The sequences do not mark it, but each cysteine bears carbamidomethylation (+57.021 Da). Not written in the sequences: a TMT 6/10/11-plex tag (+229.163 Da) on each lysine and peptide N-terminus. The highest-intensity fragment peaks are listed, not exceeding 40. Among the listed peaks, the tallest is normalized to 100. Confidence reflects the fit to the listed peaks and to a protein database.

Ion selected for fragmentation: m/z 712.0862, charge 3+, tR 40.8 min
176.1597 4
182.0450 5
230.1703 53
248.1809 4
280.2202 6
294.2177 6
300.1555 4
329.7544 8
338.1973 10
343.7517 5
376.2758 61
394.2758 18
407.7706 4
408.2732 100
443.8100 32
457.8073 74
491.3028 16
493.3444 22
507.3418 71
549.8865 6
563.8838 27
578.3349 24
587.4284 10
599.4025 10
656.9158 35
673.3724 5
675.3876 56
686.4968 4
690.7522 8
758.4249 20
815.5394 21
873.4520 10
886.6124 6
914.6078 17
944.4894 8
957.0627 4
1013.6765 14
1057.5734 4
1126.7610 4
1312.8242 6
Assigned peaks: 408.2732 (b3 2+); 457.8073 (b4 2+); 507.3418 (b5 2+); 376.2758 (y1); 675.3876 (y4); 230.1703 (cleaved tag); 656.9158 (b8 2+); 563.8838 (b6 2+); 578.3349 (y3); 815.5394 (b3); 758.4249 (y5-CH4SO); 914.6078 (b4); 491.3028 (y2); 1013.6765 (b5); 587.4284 (b1); 873.4520 (y6-CH4SO); 338.1973 (y4 2+); 599.4025 (b7 2+); 944.4894 (y7-CH4SO); 690.7522 (p-CH4SO 3+); 294.2177 (b1 2+); 1312.8242 (b8); 886.6124 (a4); 343.7517 (b2 2+); 300.1555 (internal LAD); 1126.7610 (b6); 686.4968 (b2); 1057.5734 (y8-CH4SO)
Top hit: KVEVVLADM[Oxidation]PSDK - 99%
Elemental formula: C86[13C]12H167N18[15N]3O28S
Theoretical neutral mass: 2133.2324 Da
Precursor error: +2.1 ppm
Matched intensity: 85%
Bonds covered: 12 of 12
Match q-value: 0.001
Taxon: Plasmodium falciparum
Observed mass: 2133.237 Da
Residues the ladder does not order: none

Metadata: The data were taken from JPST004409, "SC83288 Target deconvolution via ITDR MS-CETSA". The sample material stems from Plasmodium falciparum. Target deconvolution of the antimalarial compound SC83288 in live Plasmodium falciparum using isothermal dose-response mass spectrometry cellular thermal shift assay (ITDR-MS-CETSA). Cells were treated with a 10-point drug concentration range plus DMSO, heated at one of four temperatures (37, 50, 55, 60 °C), and the dose series was multiplexed by TMT labelling and split into 20 high-pH fractions per temperature. Recorded for this sample: run type: fraction series; material: live cells; treatment: SC83288 dose series and vehicle (DMSO); thermal challenge temperature: 37 °C; TMT channels: 10-point SC83288 concentration range and DMSO; fraction: 8. Proteolysis was carried out with trypsin. Acquired on Q Exactive with HCD.